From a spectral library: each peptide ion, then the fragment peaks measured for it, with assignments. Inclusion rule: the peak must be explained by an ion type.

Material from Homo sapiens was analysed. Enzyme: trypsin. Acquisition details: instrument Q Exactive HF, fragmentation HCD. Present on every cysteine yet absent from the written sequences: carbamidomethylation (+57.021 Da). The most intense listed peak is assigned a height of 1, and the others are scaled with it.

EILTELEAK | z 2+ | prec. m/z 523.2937
{102.056, 0.171} (a1)
{129.103, 0.346} (y1-H2O)
{130.086, 0.116} (y1-NH3)
{147.113, 0.237} (y1)
{201.124, 0.434} (y2-NH3)
{215.139, 1.000} (a2)
{218.150, 0.290} (y2)
{225.124, 0.119} (b2-H2O)
{243.134, 0.290} (b2)
{329.183, 0.100} (y3-H2O)
{344.183, 0.086} (internal LTE)
{347.194, 0.111} (y3)
{460.278, 0.242} (y4)
{589.320, 0.284} (y5)
{690.368, 0.713} (y6)
{785.442, 0.067} (y7-H2O)
{803.452, 0.550} (y7)
P(correct): 99%

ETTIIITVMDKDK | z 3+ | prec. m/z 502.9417
{102.056, 0.162} (a1)
{104.053, 0.097} (immonium M)
{129.103, 0.442} (y1-H2O)
{130.087, 0.147} (y1-NH3)
{147.113, 0.222} (y1)
{187.108, 0.103} (y3-NH3 2+)
{203.103, 0.120} (a2)
{213.087, 0.107} (b2-H2O)
{244.131, 0.114} (y2-H2O)
{262.141, 0.114} (y2)
{314.135, 0.135} (b3-H2O)
{328.224, 0.136} (internal TII)
{390.235, 0.186} (y3)
{418.714, 0.144} (y7 2+)
{427.220, 0.174} (b4-H2O)
{475.254, 0.232} (y8 2+)
{505.263, 0.211} (y4)
{531.800, 0.160} (y9 2+)
{636.302, 0.565} (y5)
{735.370, 0.399} (y6)
{836.420, 1.000} (y7)
{949.504, 0.386} (y8)
{1062.590, 0.150} (y9)
P(correct): 99%